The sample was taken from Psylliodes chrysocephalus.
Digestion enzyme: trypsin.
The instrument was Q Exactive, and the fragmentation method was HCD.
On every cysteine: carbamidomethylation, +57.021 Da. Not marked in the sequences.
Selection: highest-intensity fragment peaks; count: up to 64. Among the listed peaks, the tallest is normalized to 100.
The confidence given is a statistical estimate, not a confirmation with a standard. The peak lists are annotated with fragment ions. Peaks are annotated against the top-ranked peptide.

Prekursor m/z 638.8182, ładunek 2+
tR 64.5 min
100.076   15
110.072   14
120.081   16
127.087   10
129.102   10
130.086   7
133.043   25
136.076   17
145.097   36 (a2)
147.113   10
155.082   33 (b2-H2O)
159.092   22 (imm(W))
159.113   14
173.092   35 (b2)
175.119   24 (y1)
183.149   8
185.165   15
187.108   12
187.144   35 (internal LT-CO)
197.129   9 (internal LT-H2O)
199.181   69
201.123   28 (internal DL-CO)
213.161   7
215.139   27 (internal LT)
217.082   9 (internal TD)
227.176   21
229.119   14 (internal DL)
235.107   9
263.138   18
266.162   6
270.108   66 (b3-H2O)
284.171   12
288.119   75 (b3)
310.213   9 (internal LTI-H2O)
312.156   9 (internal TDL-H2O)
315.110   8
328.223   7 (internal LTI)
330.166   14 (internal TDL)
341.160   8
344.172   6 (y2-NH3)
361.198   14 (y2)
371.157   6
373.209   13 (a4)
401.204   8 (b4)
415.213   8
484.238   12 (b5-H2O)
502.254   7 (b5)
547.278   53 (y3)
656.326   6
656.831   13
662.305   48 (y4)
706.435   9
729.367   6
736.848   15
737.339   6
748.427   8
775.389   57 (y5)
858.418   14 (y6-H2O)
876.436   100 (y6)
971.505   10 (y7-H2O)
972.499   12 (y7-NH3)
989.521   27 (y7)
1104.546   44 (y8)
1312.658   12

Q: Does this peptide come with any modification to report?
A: Nope.

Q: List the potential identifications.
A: ATDLTIDWWR 99%

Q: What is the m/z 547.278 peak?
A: m/z 547.278 is due to y3, that is, the last 3 residues (WWR), charge 1+.

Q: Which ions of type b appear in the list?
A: b2, b3, b4 and b5.

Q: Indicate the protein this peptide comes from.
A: Glycoside hydrolase family 28 (PSYICH_LOCUS10387, A0A9P0D4B9), residues 159 to 168.

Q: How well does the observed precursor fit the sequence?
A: Error -2.3 ppm vs. calculated m/z 638.8197.